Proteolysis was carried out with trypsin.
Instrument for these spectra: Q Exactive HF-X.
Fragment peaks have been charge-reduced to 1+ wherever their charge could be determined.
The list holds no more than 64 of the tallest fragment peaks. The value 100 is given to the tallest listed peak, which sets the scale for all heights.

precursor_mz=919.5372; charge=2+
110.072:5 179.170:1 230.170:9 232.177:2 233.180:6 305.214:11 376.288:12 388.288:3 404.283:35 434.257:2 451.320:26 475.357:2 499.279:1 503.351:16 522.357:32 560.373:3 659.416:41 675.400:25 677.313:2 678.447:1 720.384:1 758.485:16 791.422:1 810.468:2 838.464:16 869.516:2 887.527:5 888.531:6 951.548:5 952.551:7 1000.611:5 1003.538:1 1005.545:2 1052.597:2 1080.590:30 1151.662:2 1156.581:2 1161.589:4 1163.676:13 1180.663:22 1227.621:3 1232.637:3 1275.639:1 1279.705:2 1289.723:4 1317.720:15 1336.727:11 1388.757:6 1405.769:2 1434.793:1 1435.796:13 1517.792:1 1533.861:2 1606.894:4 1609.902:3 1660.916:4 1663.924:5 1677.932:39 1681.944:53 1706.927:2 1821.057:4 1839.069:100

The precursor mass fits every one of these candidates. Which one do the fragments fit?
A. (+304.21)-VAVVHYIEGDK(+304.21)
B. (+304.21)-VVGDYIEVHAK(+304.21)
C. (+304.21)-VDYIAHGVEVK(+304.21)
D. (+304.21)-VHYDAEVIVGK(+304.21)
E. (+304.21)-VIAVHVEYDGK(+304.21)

B, namely (+304.21)-VVGDYIEVHAK(+304.21). Matched b and y ions by option: 3 for A, 15 for B, 4 for C, 3 for D and 3 for E.

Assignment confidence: almost certain, 99%
Assignments: 110.072 immonium H | 305.214 cleaved tag | 376.288 a1 | 404.283 b1 | 451.320 y1 | 475.357 a2 | 503.351 b2 | 522.357 y2 | 560.373 b3 | 659.416 y3 | 675.400 b4 | 758.485 y4 | 810.468 a5 | 838.464 b5 | 869.516 y5-H2O | 887.527 y5 | 951.548 b6 | 1000.611 y6 | 1052.597 a7 | 1080.590 b7 | 1163.676 y7 | 1317.720 y9-H2O | 1434.793 y10